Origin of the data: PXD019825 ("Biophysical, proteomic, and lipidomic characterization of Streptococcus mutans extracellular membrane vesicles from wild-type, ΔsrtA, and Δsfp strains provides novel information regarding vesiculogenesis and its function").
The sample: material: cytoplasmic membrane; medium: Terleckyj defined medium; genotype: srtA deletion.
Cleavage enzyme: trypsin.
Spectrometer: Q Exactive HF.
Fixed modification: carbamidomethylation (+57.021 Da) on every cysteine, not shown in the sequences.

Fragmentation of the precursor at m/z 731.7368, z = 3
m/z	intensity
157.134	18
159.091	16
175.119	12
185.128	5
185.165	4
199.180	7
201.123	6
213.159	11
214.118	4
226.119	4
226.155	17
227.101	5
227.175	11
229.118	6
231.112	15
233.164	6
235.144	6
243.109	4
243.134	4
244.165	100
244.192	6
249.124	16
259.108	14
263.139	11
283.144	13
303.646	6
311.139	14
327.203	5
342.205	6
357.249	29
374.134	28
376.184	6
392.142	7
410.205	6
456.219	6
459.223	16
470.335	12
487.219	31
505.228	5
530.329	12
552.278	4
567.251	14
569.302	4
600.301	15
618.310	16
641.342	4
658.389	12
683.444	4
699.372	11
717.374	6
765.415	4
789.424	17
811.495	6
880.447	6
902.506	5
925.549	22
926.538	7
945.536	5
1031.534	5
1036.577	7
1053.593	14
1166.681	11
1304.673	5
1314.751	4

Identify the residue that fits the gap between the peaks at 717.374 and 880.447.
Gap: 163.073 | Match: tyrosine (Y) | Residue mass: 163.063

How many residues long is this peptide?
A total of 18 residues.

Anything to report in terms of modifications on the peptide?
The answer is no.

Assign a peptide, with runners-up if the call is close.
EFDLLVYFLQNQNVILPK
Probability correct: 99%

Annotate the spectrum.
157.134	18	none
159.091	16	none
175.119	12	none
185.128	5	none
185.165	4	internal LV-CO
199.180	7	internal LL-CO
201.123	6	internal DL-CO
213.159	11	internal LV
214.118	4	internal NV
226.119	4	none
226.155	17	y2-H2O+
227.101	5	none
227.175	11	internal LL
229.118	6	internal DL
231.112	15	none
233.164	6	none
235.144	6	internal VY-CO
243.109	4	internal QN
243.134	4	none
244.165	100	y2+
244.192	6	none
249.124	16	a2+
259.108	14	b2-H2O+
263.139	11	internal VY
283.144	13	internal YF-CO
303.646	6	none
311.139	14	internal YF
327.203	5	internal NVI
342.205	6	none
357.249	29	y3+
374.134	28	b3-H2O+
376.184	6	internal FDL
392.142	7	b3+
410.205	6	internal VYF
456.219	6	internal NQNV
459.223	16	none
470.335	12	y4+
487.219	31	b4-H2O+
505.228	5	b4+
530.329	12	none
552.278	4	internal YFLQ
567.251	14	none
569.302	4	none
600.301	15	b5-H2O+
618.310	16	b5+
641.342	4	none
658.389	12	none
683.444	4	y6+
699.372	11	b6-H2O+
717.374	6	b6+
765.415	4	none
789.424	17	none
811.495	6	y7+
880.447	6	b7+
902.506	5	none
925.549	22	y8+
926.538	7	none
945.536	5	none
1031.534	5	none
1036.577	7	y9-NH3+
1053.593	14	y9+
1166.681	11	y10+
1304.673	5	none
1314.751	4	none

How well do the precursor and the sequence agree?
The theoretical value, m/z 731.7367, yields a relative error of +0.2 ppm.

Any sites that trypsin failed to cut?
No missed sites.